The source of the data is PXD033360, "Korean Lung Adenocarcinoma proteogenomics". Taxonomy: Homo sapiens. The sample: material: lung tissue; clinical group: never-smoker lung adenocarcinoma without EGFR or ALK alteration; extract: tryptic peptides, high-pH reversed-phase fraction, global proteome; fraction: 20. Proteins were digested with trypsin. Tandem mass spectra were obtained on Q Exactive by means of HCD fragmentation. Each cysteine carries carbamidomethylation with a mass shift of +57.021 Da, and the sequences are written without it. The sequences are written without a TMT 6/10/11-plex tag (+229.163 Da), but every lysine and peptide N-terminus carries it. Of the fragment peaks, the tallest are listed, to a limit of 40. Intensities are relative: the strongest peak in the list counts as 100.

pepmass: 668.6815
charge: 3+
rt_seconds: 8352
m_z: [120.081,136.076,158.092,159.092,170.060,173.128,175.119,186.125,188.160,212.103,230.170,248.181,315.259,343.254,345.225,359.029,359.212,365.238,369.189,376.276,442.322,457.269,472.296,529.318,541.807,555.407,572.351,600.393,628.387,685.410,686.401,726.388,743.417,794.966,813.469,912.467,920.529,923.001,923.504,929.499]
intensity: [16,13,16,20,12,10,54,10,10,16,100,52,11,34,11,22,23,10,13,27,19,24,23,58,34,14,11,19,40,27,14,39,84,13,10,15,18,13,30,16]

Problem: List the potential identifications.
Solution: ELGVGQM[Oxidation]DWGNNLGLR
Confidence in the match: 90%

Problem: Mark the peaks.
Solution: {"y1": 175.119, "y3": 345.225, "y5": 572.351, "y6": 686.401, "y7": 743.417, "y8": 929.499, "b1": 359.212, "b2": 472.296, "b3": 529.318, "b4": 628.387, "b5": 685.410, "b6": 813.469, "y1-NH3": 158.092, "y7-NH3": 726.388, "y8-NH3": 912.467, "a4": 600.393, "imm. W": 159.092, "intact tag": 230.170}

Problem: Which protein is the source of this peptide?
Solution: 182 kDa tankyrase-1-binding protein (TNKS1BP1, Q9C0C2), residues 1303 to 1318.

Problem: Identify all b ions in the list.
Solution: b1, b2, b3, b4, b5 and b6.

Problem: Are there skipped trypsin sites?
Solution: Zero.

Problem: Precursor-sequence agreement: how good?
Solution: The calculated m/z comes out at 668.6772, for an error of +6.4 ppm.